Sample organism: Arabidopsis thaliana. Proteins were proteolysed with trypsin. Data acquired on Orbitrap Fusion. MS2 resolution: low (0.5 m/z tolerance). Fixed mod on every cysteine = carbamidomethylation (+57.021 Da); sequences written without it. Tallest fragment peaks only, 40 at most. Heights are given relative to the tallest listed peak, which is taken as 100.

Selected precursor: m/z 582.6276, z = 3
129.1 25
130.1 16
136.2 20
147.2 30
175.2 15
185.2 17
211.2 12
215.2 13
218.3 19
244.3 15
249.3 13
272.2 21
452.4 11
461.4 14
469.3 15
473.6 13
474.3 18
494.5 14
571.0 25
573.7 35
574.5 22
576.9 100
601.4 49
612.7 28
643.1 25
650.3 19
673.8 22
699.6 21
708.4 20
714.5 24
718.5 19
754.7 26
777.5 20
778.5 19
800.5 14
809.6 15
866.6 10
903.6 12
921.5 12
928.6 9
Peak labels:
147.2: y1
218.3: y2
809.6: y7
718.5: y13++
249.3: b4++
601.4: b10++
129.1: y1-H2O
469.3: b8++ or a4
708.4: y6 or b12++
800.5: b14++ or b7
576.9: p-H2O+++
136.2: immonium Y
Potential peptides: {"[Delta:H(2)C(2)]-HM[Oxidation]EGFGVHTYTLIAK": "75%", "[Delta:H(2)C(2)]-H[Oxidation]MEGFGVHTYTLIAK": "5%", "something else": "20%"}
Same sequence; the site is what is uncertain.
Neutral mass: 1744.861 Da